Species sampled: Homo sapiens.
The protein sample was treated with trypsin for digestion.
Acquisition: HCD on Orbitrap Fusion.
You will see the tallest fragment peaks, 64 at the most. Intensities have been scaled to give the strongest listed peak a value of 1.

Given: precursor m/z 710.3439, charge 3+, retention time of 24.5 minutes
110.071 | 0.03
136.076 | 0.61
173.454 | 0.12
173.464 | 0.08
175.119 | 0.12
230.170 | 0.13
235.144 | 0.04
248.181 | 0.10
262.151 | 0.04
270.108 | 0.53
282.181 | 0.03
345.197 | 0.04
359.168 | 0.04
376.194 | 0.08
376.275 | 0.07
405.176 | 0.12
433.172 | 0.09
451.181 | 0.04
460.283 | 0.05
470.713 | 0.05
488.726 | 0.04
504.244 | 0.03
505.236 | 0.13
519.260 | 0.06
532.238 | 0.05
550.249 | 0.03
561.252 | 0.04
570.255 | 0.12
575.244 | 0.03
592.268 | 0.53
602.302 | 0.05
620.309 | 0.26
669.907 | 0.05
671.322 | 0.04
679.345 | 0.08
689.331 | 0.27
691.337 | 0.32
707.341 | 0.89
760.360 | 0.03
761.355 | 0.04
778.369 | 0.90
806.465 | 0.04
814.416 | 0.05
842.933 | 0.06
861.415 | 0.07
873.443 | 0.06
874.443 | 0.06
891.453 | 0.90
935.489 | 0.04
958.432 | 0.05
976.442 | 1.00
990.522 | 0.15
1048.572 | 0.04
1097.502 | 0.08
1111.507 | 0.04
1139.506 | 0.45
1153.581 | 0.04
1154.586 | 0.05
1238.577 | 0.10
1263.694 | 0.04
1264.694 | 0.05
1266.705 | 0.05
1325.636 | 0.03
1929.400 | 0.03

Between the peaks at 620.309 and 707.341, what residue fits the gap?
Here the gap is 87.032, a match for serine (S) with its residue mass of 87.032.

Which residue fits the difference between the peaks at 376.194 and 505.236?
The gap equals 129.042 and corresponds to glutamate (E), which has a residue mass of 129.043.

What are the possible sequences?
(+229.16)-DSSTSPGDYVLSVSENSR
Probability correct: 99%

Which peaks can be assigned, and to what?
136.076 imm(Y)
175.119 y1
230.170 tag ion
262.151 y2
270.108 internal PGD
345.197 b1
359.168 y3-NH3
376.194 y3
433.172 internal PGDY
505.236 y4
519.260 b3
532.238 internal PGDYV
575.244 y5-NH3
592.268 y5
602.302 b4-H2O
620.309 b4
679.345 a5
689.331 b5-H2O
691.337 y6
707.341 b5
760.360 y7-H2O
778.369 y7
861.415 b7
873.443 y8-H2O
874.443 y8-H2O isotope
891.453 y8
958.432 b8-H2O
976.442 b8
990.522 y9
1111.507 a9
1139.506 b9
1153.581 y10
1154.586 y10 isotope
1238.577 b10
1325.636 y12